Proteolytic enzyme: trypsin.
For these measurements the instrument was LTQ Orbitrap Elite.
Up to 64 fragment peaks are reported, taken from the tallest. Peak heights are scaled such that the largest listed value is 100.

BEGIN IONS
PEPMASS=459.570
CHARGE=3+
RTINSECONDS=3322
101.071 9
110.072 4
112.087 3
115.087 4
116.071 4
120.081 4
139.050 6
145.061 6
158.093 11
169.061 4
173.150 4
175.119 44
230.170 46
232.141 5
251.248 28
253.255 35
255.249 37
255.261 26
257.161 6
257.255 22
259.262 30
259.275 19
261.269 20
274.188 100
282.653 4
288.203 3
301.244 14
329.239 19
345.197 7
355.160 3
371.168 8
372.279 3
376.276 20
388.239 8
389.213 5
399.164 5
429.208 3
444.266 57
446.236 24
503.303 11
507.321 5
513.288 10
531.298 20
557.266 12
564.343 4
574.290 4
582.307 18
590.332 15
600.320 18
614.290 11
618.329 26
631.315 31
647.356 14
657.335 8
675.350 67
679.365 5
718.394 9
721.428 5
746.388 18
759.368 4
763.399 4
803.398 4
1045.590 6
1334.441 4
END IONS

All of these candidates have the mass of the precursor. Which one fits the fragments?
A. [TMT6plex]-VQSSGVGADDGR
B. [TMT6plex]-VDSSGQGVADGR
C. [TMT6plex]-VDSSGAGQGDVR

[TMT6plex]-VDSSGAGQGDVR (C). Ion types: b and y; matched: 3 for A, 10 for B and 13 for C.

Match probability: 0.99
Peak assignments: 175.119 (y1+), 274.188 (y2+), 389.213 (y3+), 446.236 (y4+), 574.290 (y5+), 631.315 (y6+), 759.368 (y8+), 329.239 (b1+), 444.266 (b2+), 531.298 (b3+), 618.329 (b4+), 675.350 (b5+), 746.388 (b6+), 158.093 (y1-NH3+), 257.161 (y2-NH3+), 429.208 (y4-NH3+), 557.266 (y5-NH3+), 614.290 (y6-NH3+), 513.288 (b3-H2O+), 600.320 (b4-H2O+), 657.335 (b5-H2O+), 301.244 (a1+), 503.303 (a3+), 590.332 (a4+), 647.356 (a5+), 718.394 (a6+), 145.061 (int SG), 101.071 (imm Q), 112.087 (imm R-NH3), 230.170 (tag ion)